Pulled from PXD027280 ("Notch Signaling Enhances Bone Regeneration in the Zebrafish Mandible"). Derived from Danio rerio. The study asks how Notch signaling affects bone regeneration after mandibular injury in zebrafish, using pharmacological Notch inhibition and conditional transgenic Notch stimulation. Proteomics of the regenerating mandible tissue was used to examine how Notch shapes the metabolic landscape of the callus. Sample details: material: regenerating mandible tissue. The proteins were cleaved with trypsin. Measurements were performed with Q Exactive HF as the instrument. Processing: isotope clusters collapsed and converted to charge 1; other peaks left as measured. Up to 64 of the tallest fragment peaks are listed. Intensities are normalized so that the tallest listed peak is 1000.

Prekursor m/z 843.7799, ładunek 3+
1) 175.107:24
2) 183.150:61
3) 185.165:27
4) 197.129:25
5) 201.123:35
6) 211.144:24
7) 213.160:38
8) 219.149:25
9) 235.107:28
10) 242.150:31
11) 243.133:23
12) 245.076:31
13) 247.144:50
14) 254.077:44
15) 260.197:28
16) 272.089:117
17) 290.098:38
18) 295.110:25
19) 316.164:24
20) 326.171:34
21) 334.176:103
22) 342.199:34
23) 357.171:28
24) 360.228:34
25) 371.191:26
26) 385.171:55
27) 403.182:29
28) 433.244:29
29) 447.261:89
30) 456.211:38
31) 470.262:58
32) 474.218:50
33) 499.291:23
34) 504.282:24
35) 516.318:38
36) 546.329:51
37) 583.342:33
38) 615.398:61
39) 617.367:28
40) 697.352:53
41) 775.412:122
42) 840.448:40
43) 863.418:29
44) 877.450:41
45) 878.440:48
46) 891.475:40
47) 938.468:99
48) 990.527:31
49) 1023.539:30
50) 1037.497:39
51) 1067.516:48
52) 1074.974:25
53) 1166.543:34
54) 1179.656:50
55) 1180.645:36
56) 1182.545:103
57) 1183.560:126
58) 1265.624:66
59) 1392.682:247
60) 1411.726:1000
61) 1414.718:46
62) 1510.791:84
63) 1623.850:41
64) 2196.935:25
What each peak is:
840.448,y7+
1411.726,y12+
1510.791,y13+
290.098,b3+
403.182,b4+
474.218,b5+
697.352,y12-H2O++
272.089,b3-H2O+
385.171,b4-H2O+
456.211,b5-H2O+
316.164,int(VSF-H2O)
334.176,int(VSF)
342.199,int(IEV)
360.228,int(FVI)
433.244,int(VSFV)
447.261,int(SFVI)
Top hit: DSSIAVSFVIVPMTLESQHIEVK - good
Precursor mass error: -0.7 ppm; Backbone bonds with an ion: 6 of 22; Protein match: Complement C3a, tandem duplicate 3 (c3a.3, F1QX13); Organism: Danio rerio; Neutral mass: 2528.318 Da